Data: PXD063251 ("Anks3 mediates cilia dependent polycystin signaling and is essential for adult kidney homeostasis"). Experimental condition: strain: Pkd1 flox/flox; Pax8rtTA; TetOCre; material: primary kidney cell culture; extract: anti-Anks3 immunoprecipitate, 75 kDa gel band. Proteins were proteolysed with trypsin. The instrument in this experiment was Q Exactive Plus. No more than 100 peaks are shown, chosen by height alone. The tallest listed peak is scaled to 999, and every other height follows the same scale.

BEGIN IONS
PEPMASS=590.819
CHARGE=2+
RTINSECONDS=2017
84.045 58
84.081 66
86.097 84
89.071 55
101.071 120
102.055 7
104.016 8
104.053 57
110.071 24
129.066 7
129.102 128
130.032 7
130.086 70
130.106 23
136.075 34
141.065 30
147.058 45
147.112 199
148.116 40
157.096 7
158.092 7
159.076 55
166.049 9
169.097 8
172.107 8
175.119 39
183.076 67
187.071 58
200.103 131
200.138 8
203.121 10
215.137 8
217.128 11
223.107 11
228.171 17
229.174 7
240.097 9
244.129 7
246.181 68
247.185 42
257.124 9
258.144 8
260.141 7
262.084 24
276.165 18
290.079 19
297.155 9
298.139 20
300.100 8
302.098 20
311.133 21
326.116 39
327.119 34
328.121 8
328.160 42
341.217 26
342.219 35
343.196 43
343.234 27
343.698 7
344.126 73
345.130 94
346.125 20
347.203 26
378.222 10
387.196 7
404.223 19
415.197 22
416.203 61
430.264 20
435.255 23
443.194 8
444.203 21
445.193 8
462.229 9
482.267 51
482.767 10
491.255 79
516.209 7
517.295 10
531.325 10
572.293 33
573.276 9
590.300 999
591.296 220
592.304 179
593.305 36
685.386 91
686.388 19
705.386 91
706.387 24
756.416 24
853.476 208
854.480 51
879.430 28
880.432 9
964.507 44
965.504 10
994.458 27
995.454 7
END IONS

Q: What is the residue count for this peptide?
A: 12 residues in total.

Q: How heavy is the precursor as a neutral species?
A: 1179.623 Da, found by subtracting 1.00728 from the m/z and multiplying the difference by 2.

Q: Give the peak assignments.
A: y1 at 147.11, y2 at 246.18, y3 at 343.23, y4 at 430.26, y5 at 517.30, y7 at 685.39, y7++ at 343.20, y8 at 756.42, y9 at 853.48, b2 at 200.10, b3 at 328.16, y1-H2O at 129.10, y1-NH3 at 130.09, y2-H2O at 228.17, y10-NH3 at 964.51, y10-H2O++ at 482.27, b2-NH3 at 183.08, b3-NH3 at 311.13, a2 at 172.11, internal QPA at 297.16, imm. Q-NH3 at 84.05, imm. K-NH3 at 84.08, imm. Q at 101.07, y1-H2O iso1 at 130.11, y1 iso1 at 148.12, y2-H2O iso1 at 229.17, y7++ iso1 at 343.70, y10-H2O++ iso1 at 482.77, y7 iso1 at 686.39, y9 iso1 at 854.48, y10-NH3 iso1 at 965.50

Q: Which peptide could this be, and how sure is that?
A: AQQPAPASSPVK
Confidence in the match: secure, 99%

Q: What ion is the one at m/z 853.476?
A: m/z 853.476 represents y9, namely the last 9 residues (PAPASSPVK), charge 1+.

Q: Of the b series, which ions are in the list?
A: b2 and b3.